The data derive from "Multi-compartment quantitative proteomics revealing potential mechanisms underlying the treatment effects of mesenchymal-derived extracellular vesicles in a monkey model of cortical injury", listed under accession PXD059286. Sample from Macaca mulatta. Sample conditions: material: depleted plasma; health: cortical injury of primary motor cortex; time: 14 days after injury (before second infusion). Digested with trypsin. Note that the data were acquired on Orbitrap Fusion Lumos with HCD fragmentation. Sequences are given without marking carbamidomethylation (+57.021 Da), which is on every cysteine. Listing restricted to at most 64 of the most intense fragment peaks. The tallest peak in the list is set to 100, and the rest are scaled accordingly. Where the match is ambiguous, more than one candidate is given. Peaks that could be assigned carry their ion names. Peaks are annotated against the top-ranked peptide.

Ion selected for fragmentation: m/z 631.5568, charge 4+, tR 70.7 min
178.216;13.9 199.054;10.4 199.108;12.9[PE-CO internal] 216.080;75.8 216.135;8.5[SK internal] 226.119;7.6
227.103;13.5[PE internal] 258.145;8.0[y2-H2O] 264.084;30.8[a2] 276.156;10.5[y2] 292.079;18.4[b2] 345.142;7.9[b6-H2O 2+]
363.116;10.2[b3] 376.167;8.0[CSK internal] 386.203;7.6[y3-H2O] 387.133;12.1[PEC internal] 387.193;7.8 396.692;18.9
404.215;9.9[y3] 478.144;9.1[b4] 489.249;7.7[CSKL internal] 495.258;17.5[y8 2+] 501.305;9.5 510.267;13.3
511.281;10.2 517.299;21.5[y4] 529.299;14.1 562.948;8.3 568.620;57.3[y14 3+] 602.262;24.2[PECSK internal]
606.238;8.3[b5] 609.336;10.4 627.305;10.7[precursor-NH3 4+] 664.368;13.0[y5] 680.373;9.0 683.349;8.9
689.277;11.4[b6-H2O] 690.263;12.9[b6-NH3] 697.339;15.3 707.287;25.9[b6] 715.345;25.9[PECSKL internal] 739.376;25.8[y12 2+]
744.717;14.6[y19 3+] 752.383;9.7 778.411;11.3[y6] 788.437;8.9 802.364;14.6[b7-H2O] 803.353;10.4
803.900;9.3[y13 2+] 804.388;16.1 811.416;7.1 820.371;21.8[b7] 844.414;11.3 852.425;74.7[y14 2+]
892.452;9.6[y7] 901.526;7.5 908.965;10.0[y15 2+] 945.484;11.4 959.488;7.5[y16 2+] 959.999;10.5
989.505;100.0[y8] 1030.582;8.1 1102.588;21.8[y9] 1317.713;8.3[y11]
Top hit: CMADKTLPECSKLPNNFLQEK (0.99)
Chemical formula: C107H175N29O35S3
Precursor mass error: +0.5 ppm
Intensity explained: 69%
Bond coverage: 17 of 20
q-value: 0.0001
Neutral mass: 2522.198 Da
Residues whose order the peaks leave open: C1-M2, S11-K12, E20-K21